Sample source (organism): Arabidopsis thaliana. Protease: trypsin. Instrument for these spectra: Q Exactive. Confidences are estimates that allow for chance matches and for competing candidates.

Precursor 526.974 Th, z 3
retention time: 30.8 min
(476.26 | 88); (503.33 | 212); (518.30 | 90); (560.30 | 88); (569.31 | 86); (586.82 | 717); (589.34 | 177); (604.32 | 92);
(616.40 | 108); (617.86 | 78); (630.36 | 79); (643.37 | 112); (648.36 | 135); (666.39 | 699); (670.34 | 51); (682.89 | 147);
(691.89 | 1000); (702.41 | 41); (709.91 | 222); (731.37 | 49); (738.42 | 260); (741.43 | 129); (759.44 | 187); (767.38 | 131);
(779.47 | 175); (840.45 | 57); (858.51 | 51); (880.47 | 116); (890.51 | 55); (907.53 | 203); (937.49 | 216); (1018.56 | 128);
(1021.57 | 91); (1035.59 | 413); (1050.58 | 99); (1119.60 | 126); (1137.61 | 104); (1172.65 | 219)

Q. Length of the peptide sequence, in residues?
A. 14 residues in total.

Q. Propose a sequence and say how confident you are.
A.
  PVPLHQQYIGISVK, 99%

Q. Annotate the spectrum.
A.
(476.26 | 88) int. PLHQ; (503.33 | 212) y5; (518.30 | 90) y9²⁺; (560.30 | 88) none; (569.31 | 86) none; (586.82 | 717) y10²⁺; (589.34 | 177) none; (604.32 | 92) int. PLHQQ;
(616.40 | 108) y6; (617.86 | 78) none; (630.36 | 79) none; (643.37 | 112) y11²⁺; (648.36 | 135) none; (666.39 | 699) none; (670.34 | 51) none; (682.89 | 147) y12-H2O²⁺;
(691.89 | 1000) y12²⁺; (702.41 | 41) none; (709.91 | 222) none; (731.37 | 49) none; (738.42 | 260) none; (741.43 | 129) y13²⁺; (759.44 | 187) none; (767.38 | 131) int. PLHQQY;
(779.47 | 175) y7; (840.45 | 57) none; (858.51 | 51) none; (880.47 | 116) none; (890.51 | 55) y8-NH3; (907.53 | 203) y8; (937.49 | 216) none; (1018.56 | 128) y9-NH3;
(1021.57 | 91) none; (1035.59 | 413) y9; (1050.58 | 99) none; (1119.60 | 126) none; (1137.61 | 104) none; (1172.65 | 219) y10

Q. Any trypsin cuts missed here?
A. No.